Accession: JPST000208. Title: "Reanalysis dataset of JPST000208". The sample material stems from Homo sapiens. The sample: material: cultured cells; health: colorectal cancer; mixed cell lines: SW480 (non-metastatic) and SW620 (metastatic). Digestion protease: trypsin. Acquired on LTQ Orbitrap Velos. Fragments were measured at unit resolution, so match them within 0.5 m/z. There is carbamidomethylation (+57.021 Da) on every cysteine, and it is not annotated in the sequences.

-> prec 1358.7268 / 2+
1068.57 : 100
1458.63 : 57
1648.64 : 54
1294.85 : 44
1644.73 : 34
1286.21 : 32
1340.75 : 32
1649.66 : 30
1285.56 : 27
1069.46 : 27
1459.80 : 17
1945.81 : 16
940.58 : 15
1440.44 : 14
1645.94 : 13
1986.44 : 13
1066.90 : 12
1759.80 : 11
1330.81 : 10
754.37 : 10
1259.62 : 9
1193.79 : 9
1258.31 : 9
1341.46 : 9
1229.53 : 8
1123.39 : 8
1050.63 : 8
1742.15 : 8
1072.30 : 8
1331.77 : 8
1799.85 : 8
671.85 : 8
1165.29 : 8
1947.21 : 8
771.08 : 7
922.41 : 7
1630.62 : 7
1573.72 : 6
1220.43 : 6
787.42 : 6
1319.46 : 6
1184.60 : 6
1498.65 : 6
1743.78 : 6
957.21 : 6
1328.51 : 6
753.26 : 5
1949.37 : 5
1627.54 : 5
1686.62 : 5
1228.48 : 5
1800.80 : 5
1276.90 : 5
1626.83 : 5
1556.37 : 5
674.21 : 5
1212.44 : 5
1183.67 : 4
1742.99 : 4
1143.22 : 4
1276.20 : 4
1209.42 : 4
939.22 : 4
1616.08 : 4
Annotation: 1068.57 is y(10), 1183.67 is y(11) +D, 1458.63 is y(13) +KF, 1573.72 is y(14) +D, 787.42 is y(14) 2+, 1644.73 is y(15) +A, 1759.80 is y(16) +D, 1945.81 is y(18) +GE, 1066.90 is y(19) 2+ +W, 1123.39 is y(20) 2+ +L, 1259.62 is y(23) 2+ +TAT, 957.21 is b(9), 1072.30 is b(10) +D, 1258.31 is b(12) +AD, 1648.64 is b(15) +KFD, 1229.53 is b(23) 2+, 1285.56 is b(24) 2+ +I, 1626.83 is y(15)-H2O, 753.26 is b(7)-H2O, 939.22 is b(9)-H2O, 1630.62 is b(15)-H2O, 1069.46 is y(10) 13C, 1459.80 is y(13) 13C, 1649.66 is b(15) 13C
Peptide: VVTATLWGEDADKFDGSRQPVLAIK (99%)
Calculated monoisotopic mass: 2715.4232 Da | Explained intensity: 56% | Bond coverage: 12 of 24 | Source protein: Replication protein A 70 kDa DNA-binding subunit (RPA1, P27694) | Location: 355-379 | Observed mass: 2715.439 Da | Order not shown by the fragments: T3-T5, G8-E9, K13-F14, G16-A23